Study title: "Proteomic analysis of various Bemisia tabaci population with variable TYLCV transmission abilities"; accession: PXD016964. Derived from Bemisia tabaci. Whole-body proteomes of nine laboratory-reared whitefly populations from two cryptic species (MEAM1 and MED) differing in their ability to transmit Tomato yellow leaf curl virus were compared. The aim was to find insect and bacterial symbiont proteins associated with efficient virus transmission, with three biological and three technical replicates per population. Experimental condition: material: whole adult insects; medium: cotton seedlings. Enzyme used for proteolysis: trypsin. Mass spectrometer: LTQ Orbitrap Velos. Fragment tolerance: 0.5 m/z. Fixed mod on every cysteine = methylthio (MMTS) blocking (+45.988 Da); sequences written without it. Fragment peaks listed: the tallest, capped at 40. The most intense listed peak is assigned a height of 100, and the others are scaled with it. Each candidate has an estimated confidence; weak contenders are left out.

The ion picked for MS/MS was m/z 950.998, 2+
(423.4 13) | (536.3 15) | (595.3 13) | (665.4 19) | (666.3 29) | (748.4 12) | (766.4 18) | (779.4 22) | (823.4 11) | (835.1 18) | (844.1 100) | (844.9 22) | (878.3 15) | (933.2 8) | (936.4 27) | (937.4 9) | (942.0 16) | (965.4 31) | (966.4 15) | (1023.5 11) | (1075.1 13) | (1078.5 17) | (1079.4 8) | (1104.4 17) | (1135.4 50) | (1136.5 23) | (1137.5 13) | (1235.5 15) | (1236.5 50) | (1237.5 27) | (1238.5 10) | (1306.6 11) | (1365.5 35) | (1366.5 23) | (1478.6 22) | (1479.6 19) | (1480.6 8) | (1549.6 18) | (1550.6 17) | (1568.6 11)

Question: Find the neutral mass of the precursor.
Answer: 1899.981 Da, from (m/z − 1.00728) × 2.

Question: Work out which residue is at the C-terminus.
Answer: That is lysine (K).

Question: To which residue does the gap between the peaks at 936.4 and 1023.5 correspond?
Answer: For a gap of 87.1, the match is serine (S), with residue mass 87.0.

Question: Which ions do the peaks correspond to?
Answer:
| m/z | ion |
|---|---|
| 595.3 | y5 |
| 666.3 | y6 |
| 779.4 | y7 |
| 878.3 | y8 |
| 965.4 | y9 |
| 1078.5 | y10 |
| 1135.4 | y11 |
| 1236.5 | y12 |
| 1365.5 | y13 |
| 1478.6 | y14 |
| 1549.6 | y15 |
| 844.1 | y16^2 |
| 536.3 | b5 |
| 665.4 | b6 |
| 766.4 | b7 |
| 823.4 | b8 |
| 936.4 | b9 |
| 1023.5 | b10 |
| 1235.5 | b12 |
| 1306.6 | b13 |
| 1568.6 | b15 |
| 748.4 | b7-H2O |
| 1104.4 | b11-H2O |
| 942.0 | parent-H2O^2 |
| 937.4 | b9+i |
| 966.4 | y9+i |
| 1079.4 | y10+i |
| 1136.5 | y11+i |
| 1237.5 | y12+i |
| 1366.5 | y13+i |
| 1479.6 | y14+i |

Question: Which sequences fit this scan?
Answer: TIHALETGLSVIACIGEK (confidence 99%)